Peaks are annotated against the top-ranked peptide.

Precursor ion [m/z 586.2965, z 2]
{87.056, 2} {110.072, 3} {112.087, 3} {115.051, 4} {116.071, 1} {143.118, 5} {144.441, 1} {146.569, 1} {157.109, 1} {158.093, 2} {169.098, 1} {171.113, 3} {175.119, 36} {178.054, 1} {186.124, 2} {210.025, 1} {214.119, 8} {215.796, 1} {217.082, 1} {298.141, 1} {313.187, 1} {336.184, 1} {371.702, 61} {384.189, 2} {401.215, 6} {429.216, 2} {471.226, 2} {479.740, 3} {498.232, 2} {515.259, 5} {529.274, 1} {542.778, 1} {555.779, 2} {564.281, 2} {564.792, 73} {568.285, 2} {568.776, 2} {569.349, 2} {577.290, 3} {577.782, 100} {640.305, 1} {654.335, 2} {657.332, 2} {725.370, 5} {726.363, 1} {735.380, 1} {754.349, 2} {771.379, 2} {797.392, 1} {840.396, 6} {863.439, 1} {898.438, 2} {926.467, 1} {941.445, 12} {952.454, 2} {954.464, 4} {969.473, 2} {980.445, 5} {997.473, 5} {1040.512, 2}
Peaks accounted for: 87.06: a1, 112.09: immonium R-NH3, 115.05: b1, 157.11: y1-H2O, 158.09: y1-NH3, 175.12: y1, 186.12: a2, 214.12: b2, 217.08: internal TD, 336.18: y5(2+), 371.70: y6(2+), 384.19: y3-NH3, 401.22: y3, 429.22: y7(2+), 471.23: y8-NH3(2+), 479.74: y8(2+), 498.23: y4-NH3, 515.26: y4, 529.27: y9(2+), 577.29: precursor-H2O(2+), 577.78: precursor-NH3(2+), 640.31: b6-NH3, 654.34: y5-NH3, 657.33: b6, 725.37: y6-NH3, 754.35: b7-NH3, 771.38: b7, 840.40: y7-NH3, 941.45: y8-NH3, 969.47: a9, 980.45: b9-NH3, 997.47: b9, 1040.51: y9-NH3
Ranked matches: {"[Carbamyl]-AVTDARNPER": "90%"}
Chemical formula: C46H78N18O18 | Theoretical neutral mass: 1170.5741 Da | Precursor mass error: +3.7 ppm | Matched intensity: 71% | Backbone bonds with an ion: 8 of 9 | Protein: YokE-like PH domain-containing protein (NITINOP_1903, A0A0S4KWS4) | Position in protein: 151-160 | Species: Candidatus Nitrospira | Order taken from the database: P8-E9

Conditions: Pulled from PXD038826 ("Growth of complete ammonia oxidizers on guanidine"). Taxon: Candidatus Nitrospira inopinata. Proteomics of the comammox bacterium Nitrospira inopinata grown on guanidine or ammonium as sole substrate. The design compares protein expression between the two substrate treatments, with replicate cultures. enzyme=trypsin. Fragment spectra were generated by HCD and measured on Q Exactive HF.